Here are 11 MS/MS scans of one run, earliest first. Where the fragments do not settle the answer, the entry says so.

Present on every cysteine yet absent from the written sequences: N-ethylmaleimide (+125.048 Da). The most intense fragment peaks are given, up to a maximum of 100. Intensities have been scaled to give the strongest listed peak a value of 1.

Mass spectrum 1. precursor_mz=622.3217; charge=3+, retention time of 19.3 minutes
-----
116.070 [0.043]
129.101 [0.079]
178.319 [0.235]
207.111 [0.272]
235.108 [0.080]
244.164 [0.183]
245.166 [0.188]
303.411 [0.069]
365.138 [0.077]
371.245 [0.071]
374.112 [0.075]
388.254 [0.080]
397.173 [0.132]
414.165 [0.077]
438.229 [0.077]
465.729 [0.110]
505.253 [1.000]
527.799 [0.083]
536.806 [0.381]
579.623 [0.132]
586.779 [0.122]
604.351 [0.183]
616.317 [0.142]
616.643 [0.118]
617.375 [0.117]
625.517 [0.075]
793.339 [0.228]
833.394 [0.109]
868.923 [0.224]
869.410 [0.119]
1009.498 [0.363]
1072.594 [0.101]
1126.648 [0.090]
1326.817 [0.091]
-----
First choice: KPGEEHDPSTGLTVNRK
How sure: low, 60%
Also possible: none
Measured neutral mass: 1863.943 Da
Marked peaks: 129.101 is y1-H2O, 397.173 is b7(2+), 527.799 is y10-H2O(2+), 536.806 is y10(2+), 616.317 is prec-H2O(3+), 616.643 is prec-NH3(3+), 617.375 is y5, 793.339 is b7, 868.923 is y16(2+), 1072.594 is y10

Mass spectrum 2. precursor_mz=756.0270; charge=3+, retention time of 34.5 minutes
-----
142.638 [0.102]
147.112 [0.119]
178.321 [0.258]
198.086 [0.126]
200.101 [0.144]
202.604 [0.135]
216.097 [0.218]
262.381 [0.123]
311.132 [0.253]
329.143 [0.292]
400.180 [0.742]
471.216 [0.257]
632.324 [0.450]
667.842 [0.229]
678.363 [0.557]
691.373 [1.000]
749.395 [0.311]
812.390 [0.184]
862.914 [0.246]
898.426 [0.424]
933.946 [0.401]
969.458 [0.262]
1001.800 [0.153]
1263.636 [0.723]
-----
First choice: (+42.01)-ASQAAATSSDAPGSSSVAPATHPR
How sure: fairly high, 90%
Also possible: none
Modified residues: acetylation on the N-terminus
Molecular formula: C92H148N30O37
Calculated mass: 2265.0622 Da
Bond coverage: 9 of 23
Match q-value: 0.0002
Protein's organism: Rhodotorula toruloides
Measured neutral mass: 2265.059 Da
Marked peaks: 198.086 is int. SQ-H2O, 200.101 is int. QA, 216.097 is int. SQ, 311.132 is b3-H2O, 329.143 is b3, 400.180 is b4, 471.216 is b5, 632.324 is y13(2+), 667.842 is y14(2+), 678.363 is y6, 749.395 is y7, 812.390 is y17(2+), 862.914 is y18(2+), 898.426 is y19(2+), 933.946 is y20(2+), 969.458 is y21(2+), 1263.636 is y13

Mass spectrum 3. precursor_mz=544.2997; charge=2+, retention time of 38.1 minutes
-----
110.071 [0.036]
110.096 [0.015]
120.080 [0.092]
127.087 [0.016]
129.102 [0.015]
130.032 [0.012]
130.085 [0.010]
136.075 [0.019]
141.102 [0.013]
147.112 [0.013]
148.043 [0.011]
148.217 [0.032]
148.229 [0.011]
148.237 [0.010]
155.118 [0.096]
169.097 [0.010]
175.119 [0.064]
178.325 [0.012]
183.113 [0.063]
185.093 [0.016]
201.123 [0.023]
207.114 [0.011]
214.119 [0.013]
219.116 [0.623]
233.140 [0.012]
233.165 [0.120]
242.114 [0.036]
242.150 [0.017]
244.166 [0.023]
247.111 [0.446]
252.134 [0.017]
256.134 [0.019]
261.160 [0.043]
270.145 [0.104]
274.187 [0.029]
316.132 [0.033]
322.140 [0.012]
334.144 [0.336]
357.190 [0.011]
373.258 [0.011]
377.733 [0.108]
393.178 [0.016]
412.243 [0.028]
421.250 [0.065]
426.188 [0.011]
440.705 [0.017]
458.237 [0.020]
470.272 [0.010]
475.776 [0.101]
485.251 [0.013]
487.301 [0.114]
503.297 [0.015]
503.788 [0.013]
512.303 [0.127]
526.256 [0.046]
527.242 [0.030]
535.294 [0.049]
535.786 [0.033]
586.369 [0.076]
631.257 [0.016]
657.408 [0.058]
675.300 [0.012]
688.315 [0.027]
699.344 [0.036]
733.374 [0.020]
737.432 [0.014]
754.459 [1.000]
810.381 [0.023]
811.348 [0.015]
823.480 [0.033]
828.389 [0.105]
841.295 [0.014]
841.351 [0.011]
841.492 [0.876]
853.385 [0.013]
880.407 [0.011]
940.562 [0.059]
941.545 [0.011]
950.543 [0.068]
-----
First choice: M(+15.99)VSPAVNVVR
How sure: high, 99%
Also possible: none
Modified residues: oxidation on M1
Molecular formula: C46H82N14O14S
Calculated mass: 1086.5856 Da
Bond coverage: 9 of 9
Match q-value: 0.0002
Measured neutral mass: 1086.585 Da
Marked peaks: 141.102 is int. PA-CO, 169.097 is int. PA, 175.119 is y1, 183.113 is b2-CH4SO, 185.093 is int. SP, 214.119 is int. VN, 219.116 is a2, 247.111 is b2, 270.145 is b3-CH4SO, 274.187 is y2, 316.132 is b3-H2O, 334.144 is b3, 373.258 is y3, 377.733 is y7(2+), 412.243 is y8-H2O(2+), 421.250 is y8(2+), 470.272 is y4-NH3, 487.301 is y4, 512.303 is prec-CH4SO(2+), 535.294 is prec-H2O(2+), 535.786 is prec-NH3(2+), 586.369 is y5, 657.408 is y6, 737.432 is y7-NH3, 754.459 is y7, 823.480 is y8-H2O, 841.492 is y8, 940.562 is y9

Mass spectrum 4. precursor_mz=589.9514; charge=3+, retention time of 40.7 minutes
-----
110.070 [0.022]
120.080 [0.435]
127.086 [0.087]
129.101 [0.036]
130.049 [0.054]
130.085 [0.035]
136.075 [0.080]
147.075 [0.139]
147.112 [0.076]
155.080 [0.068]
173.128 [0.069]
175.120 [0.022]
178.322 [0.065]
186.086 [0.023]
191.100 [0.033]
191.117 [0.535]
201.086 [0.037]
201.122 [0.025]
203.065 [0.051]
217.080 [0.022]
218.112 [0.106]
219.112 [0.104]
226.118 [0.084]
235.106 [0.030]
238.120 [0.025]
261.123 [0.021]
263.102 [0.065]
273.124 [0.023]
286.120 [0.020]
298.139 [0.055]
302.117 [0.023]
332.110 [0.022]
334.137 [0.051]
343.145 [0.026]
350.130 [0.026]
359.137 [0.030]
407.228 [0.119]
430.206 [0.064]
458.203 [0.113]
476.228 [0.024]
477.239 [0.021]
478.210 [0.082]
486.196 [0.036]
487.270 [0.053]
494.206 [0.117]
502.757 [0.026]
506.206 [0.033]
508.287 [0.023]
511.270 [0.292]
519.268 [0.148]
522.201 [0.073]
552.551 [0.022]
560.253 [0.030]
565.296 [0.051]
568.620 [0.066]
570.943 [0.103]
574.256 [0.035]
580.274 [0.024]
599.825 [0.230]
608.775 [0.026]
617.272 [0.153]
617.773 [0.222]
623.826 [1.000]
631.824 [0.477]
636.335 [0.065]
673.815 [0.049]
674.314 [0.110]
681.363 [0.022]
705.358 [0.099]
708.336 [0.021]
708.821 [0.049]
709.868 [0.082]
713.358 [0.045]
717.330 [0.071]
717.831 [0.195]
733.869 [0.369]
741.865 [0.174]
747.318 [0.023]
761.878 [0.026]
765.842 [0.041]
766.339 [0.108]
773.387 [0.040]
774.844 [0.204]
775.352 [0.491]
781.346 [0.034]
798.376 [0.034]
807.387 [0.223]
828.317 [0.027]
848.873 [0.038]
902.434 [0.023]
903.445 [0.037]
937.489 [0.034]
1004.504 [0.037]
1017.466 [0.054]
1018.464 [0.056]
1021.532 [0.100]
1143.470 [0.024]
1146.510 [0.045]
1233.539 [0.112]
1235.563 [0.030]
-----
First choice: GPM(+15.99)GYPQPGPGGMPRPR
How sure: fairly high, 90%
Also possible: none
Modified residues: oxidation on M3
Molecular formula: C76H118N24O21S2
Calculated mass: 1766.8345 Da
Bond coverage: 7 of 16
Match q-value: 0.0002
Measured neutral mass: 1766.832 Da
Marked peaks: 127.086 is a2, 136.075 is imm. Y, 155.080 is b2, 175.120 is y1, 238.120 is b3-CH4SO, 286.120 is int. GMP, 302.117 is b3, 343.145 is int. PGGM, 359.137 is b4, 458.203 is b5-CH4SO, 494.206 is a5, 502.757 is y10-NH3(2+), 511.270 is y10(2+), 522.201 is b5, 568.620 is prec-CH4SO(3+), 570.943 is y16(3+), 623.826 is y12(2+), 705.358 is y13(2+), 733.869 is y14(2+), 747.318 is b7, 807.387 is y15(2+), 1004.504 is y10-NH3, 1021.532 is y10
Probably co-isolated: AFDSLSEDEHAGTPYK (3+), giving 147.112 is y1, 219.112 is b2, 334.137 is b3, 407.228 is y3, 565.296 is y5, 636.335 is y6, 902.434 is y8, 1017.466 is y9, 1146.510 is y10, 1233.539 is y11

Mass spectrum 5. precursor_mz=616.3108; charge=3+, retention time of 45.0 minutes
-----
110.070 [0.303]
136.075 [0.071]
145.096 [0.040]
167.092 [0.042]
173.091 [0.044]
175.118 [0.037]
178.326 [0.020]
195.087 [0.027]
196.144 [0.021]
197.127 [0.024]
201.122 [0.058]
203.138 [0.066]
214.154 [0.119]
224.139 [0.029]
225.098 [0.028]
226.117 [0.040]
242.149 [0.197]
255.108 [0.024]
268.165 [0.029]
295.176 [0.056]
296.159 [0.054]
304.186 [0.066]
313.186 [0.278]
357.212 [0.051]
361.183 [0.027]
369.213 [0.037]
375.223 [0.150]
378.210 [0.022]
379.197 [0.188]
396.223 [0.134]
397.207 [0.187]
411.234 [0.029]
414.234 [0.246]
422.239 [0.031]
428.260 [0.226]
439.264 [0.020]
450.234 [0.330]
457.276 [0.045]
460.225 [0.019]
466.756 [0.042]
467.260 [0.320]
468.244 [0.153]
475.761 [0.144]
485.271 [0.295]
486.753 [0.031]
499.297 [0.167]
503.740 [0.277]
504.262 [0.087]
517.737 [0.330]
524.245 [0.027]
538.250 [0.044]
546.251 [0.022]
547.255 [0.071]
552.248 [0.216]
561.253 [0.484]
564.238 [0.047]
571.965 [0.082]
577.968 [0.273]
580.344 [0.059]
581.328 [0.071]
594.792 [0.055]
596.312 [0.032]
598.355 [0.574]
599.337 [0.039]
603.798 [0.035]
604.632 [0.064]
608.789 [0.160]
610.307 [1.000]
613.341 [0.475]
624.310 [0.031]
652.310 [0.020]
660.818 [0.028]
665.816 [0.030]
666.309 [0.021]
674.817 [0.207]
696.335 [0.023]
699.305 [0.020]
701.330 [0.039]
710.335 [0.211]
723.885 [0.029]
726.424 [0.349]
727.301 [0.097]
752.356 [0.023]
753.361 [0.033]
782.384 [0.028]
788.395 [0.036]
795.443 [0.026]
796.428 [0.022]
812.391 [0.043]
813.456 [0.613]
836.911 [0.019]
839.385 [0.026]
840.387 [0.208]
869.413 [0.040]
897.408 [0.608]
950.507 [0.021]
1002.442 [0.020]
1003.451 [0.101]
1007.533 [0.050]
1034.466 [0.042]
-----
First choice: DREYYLGHSLNAPVGR
How sure: high, 99%
Also possible: none
Modified residues: none
Molecular formula: C81H123N25O25
Calculated mass: 1845.9122 Da
Bond coverage: 12 of 15
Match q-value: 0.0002
Measured neutral mass: 1845.911 Da
Marked peaks: 110.070 is imm. H, 136.075 is imm. Y, 167.092 is int. GH-CO, 175.118 is y1, 195.087 is int. GH, 197.127 is int. PV, 201.122 is int. SL, 225.098 is int. HS, 255.108 is b2-NH3, 268.165 is int. APV, 396.223 is int. LNAP, 411.234 is y4-NH3, 428.260 is y4, 466.756 is y9-H2O(2+), 475.761 is y9(2+), 499.297 is y5, 517.737 is b8(2+), 552.248 is b9-H2O(2+), 561.253 is b9(2+), 564.238 is b4, 577.968 is y15(3+), 596.312 is y6-NH3, 608.789 is b10-H2O(2+), 610.307 is prec-H2O(3+), 613.341 is y6, 665.816 is b11-H2O(2+), 666.309 is b11-NH3(2+), 674.817 is b11(2+), 699.305 is a5, 701.330 is b12-H2O(2+), 710.335 is b12(2+), 726.424 is y7, 727.301 is b5, 788.395 is y14(2+), 795.443 is y8-H2O, 796.428 is y8-NH3, 812.391 is a6, 813.456 is y8, 836.911 is b15(2+), 840.387 is b6, 869.413 is a7, 897.408 is b7, 950.507 is y9, 1007.533 is y10, 1034.466 is b8
Probably co-isolated: EVYSDLYGER (2+), giving 361.183 is y3, 524.245 is y4, 752.356 is y6, 839.385 is y7

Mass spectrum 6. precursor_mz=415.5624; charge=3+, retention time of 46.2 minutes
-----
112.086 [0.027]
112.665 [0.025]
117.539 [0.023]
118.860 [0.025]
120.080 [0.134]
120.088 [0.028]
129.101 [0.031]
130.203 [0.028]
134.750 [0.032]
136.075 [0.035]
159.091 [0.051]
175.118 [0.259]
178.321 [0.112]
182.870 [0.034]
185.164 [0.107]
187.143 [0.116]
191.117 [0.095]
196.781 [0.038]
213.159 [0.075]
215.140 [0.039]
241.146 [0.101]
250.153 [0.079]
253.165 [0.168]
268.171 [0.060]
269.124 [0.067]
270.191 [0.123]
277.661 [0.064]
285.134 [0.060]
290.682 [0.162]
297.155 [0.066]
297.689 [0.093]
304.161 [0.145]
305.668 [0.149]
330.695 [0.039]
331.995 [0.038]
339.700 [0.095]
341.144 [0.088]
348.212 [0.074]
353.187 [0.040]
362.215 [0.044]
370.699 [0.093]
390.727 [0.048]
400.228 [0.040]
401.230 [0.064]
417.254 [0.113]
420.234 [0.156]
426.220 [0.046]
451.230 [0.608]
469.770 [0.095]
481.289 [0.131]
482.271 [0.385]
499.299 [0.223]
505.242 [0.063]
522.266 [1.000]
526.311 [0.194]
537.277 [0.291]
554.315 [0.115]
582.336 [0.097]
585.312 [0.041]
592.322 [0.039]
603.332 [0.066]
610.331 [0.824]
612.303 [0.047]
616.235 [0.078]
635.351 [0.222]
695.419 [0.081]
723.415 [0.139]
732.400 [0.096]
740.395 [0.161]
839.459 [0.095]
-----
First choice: LRPDQLAFER
How sure: high, 99%
Also possible: none
Modified residues: none
Molecular formula: C55H89N17O16
Calculated mass: 1243.6673 Da
Bond coverage: 7 of 9
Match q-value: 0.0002
Measured neutral mass: 1243.665 Da
Marked peaks: 112.086 is imm. R-NH3, 120.080 is imm. F, 175.118 is y1, 253.165 is b2-NH3, 270.191 is b2, 297.155 is b5-NH3(2+), 304.161 is y2, 305.668 is b5(2+), 341.144 is int. PDQ, 362.215 is b6(2+), 451.230 is y3, 482.271 is b4, 505.242 is y4-NH3, 522.266 is y4, 582.336 is a5, 592.322 is b5-H2O, 610.331 is b5, 635.351 is y5, 695.419 is a6, 723.415 is b6

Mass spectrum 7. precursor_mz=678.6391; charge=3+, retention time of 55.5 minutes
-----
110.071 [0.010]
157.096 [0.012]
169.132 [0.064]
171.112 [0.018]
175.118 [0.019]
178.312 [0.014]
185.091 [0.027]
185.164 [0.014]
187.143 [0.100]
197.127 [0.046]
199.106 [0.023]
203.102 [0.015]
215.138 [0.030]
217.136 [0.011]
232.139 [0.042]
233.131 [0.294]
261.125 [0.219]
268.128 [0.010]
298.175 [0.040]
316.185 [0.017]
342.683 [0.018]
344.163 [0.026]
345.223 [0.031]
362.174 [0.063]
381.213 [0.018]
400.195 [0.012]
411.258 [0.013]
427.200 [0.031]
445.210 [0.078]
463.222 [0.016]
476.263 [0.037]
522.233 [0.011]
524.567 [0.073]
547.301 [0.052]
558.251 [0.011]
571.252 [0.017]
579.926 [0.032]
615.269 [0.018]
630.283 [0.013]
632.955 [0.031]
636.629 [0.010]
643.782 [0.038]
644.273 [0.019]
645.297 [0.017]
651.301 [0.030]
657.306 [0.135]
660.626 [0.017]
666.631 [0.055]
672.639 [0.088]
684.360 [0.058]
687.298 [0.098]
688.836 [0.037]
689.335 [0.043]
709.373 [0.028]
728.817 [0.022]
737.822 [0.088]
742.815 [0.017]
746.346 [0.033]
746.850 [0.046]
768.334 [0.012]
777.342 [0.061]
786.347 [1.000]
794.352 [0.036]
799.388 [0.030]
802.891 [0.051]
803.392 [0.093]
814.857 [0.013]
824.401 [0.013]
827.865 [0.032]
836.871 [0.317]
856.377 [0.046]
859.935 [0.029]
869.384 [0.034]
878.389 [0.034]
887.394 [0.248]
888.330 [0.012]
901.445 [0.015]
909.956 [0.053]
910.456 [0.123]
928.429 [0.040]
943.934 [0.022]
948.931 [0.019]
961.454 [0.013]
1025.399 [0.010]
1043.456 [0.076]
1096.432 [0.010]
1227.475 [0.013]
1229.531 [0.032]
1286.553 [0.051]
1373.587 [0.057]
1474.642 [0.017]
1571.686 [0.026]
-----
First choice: M(+15.99)LTTPTSGWDEDHAMLGR
How sure: high, 99%
Also possible: none
Modified residues: oxidation on M1
Molecular formula: C85H132N24O30S2
Calculated mass: 2032.8983 Da
Bond coverage: 17 of 17
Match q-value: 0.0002
Measured neutral mass: 2032.895 Da
Marked peaks: 110.071 is imm. H, 171.112 is int. LG, 175.118 is y1, 185.091 is int. TT-H2O, 187.143 is int. LT-CO, 197.127 is b2-CH4SO, 199.106 is int. TP, 203.102 is int. TT, 215.138 is int. LT, 232.139 is y2, 233.131 is a2, 261.125 is b2, 298.175 is b3-CH4SO, 316.185 is int. LTT, 342.683 is y6(2+), 344.163 is b3-H2O, 345.223 is y3, 362.174 is b3, 400.195 is y7(2+), 445.210 is b4-H2O, 463.222 is b4, 476.263 is y4, 522.233 is y9(2+), 547.301 is y5, 558.251 is y15(3+), 615.269 is y10(2+), 643.782 is y11(2+), 657.306 is prec-CH4SO(3+), 672.639 is prec-H2O(3+), 684.360 is y6, 687.298 is y12(2+), 728.817 is y13-H2O(2+), 737.822 is y13(2+), 777.342 is y14-H2O(2+), 786.347 is y14(2+), 799.388 is y7, 827.865 is y15-H2O(2+), 836.871 is y15(2+), 878.389 is y16-H2O(2+), 887.394 is y16(2+), 928.429 is y8, 943.934 is y17(2+), 1043.456 is y9, 1229.531 is y10, 1286.553 is y11, 1373.587 is y12, 1474.642 is y13, 1571.686 is y14

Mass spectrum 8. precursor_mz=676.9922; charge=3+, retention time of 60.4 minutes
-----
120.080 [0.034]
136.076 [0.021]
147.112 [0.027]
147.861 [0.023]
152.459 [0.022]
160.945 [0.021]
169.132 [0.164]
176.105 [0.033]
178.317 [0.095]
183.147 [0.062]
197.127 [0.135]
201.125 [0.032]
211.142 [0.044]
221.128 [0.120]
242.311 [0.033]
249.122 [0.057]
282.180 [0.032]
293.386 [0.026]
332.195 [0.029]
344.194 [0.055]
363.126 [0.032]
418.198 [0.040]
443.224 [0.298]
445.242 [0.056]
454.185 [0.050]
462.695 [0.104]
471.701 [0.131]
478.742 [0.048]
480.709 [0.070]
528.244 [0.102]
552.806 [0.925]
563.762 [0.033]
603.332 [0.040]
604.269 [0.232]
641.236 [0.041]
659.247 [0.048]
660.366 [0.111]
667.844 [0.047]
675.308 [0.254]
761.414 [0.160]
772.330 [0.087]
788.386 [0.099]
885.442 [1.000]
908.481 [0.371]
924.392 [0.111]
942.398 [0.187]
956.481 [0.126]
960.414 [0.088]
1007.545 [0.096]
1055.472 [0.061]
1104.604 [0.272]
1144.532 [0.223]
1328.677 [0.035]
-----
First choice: SEHSSMITSLAPLAGEENR
How sure: high, 99%
Also possible: none
Modified residues: none
Molecular formula: C83H137N25O32S
Calculated mass: 2027.9582 Da
Bond coverage: 8 of 18
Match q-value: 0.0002
Measured neutral mass: 2027.955 Da
Marked peaks: 183.147 is int. PL-CO, 201.125 is int. SL, 211.142 is int. PL, 282.180 is int. LAP, 443.224 is y8(2+), 471.701 is b9-H2O(2+), 478.742 is y9(2+), 480.709 is b9(2+), 528.244 is b10-H2O(2+), 563.762 is b11-H2O(2+), 604.269 is y5, 641.236 is b6-H2O, 659.247 is b6, 675.308 is y6, 772.330 is b7, 788.386 is y7, 885.442 is y8, 942.398 is b9-H2O, 956.481 is y9, 960.414 is b9, 1144.532 is b11
Probably co-isolated: FTPVFTGSALANK (2+), giving 147.112 is y1, 249.122 is b2, 332.195 is y3, 445.242 is b4, 660.366 is y7, 761.414 is y8, 908.481 is y9, 1104.604 is y11

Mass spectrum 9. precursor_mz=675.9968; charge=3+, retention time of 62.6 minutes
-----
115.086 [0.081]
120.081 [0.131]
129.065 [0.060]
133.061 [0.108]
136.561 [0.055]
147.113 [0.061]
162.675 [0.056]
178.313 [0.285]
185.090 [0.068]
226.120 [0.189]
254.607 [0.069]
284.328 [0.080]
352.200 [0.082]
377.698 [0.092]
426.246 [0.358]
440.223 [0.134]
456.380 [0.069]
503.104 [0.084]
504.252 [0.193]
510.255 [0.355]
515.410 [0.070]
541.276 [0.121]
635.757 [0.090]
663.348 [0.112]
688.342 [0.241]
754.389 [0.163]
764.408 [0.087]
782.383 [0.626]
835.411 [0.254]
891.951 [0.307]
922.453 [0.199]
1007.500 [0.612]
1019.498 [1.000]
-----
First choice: DQDGRPIPQPSFFDGPPR
How sure: high, 99%
Also possible: none
Modified residues: none
Molecular formula: C90H132N26O28
Calculated mass: 2024.9704 Da
Bond coverage: 9 of 17
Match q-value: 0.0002
Measured neutral mass: 2024.969 Da
Marked peaks: 120.081 is imm. F, 226.120 is int. PQ, 352.200 is y3-NH3, 426.246 is y4, 440.223 is b8(2+), 504.252 is b9(2+), 510.255 is y9(2+), 541.276 is y5, 688.342 is y6, 754.389 is a7, 782.383 is b7, 835.411 is y7, 891.951 is y16(2+), 922.453 is y8, 1007.500 is b9, 1019.498 is y9

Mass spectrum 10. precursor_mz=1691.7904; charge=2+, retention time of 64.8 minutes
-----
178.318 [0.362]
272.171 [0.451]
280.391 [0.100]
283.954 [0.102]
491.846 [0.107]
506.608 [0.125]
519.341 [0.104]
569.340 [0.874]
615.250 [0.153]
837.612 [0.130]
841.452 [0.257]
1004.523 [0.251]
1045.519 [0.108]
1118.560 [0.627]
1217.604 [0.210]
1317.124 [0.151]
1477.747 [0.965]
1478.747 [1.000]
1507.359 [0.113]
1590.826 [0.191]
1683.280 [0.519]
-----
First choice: QGSSANSSTNSIDEQTGQLPYVNYGSQPSLPR
How sure: fairly high, 90%
Also possible: none
Modified residues: none
Molecular formula: C141H220N42O55
Calculated mass: 3381.5709 Da
Bond coverage: 7 of 31
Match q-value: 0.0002
Measured neutral mass: 3381.566 Da
Marked peaks: 272.171 is y2, 569.340 is y5, 841.452 is y8, 1004.523 is y9, 1118.560 is y10, 1477.747 is y13, 1478.747 is y13 isotope, 1590.826 is y14, 1683.280 is prec-NH3(2+)

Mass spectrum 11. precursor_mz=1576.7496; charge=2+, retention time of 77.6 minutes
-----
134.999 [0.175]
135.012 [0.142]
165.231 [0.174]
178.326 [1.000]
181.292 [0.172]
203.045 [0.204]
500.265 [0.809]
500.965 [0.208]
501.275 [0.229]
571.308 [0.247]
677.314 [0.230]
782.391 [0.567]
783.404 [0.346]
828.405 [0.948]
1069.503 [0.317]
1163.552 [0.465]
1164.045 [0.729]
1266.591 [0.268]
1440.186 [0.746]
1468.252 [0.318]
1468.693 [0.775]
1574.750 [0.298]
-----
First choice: FAGPPMGGLPGSPAPGMGPPGGPPMGTPGGAPPMR
How sure: low, 60%
Also possible: none
Measured neutral mass: 3151.485 Da
Marked peaks: 500.265 is y4, 571.308 is y5, 782.391 is y8, 828.405 is b9, 1069.503 is b12

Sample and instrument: Organisms in this study: Yarrowia lipolytica and Rhodotorula toruloides. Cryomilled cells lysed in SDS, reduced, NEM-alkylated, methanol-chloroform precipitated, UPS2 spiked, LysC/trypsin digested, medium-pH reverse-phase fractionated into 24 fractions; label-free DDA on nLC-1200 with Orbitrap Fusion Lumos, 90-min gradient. Experimental condition: strain: IFO0880; material: cells; method: label-free data-dependent acquisition, Orbitrap Fusion Lumos. The enzyme used for digestion was trypsin. MS/MS fragmentation: HCD.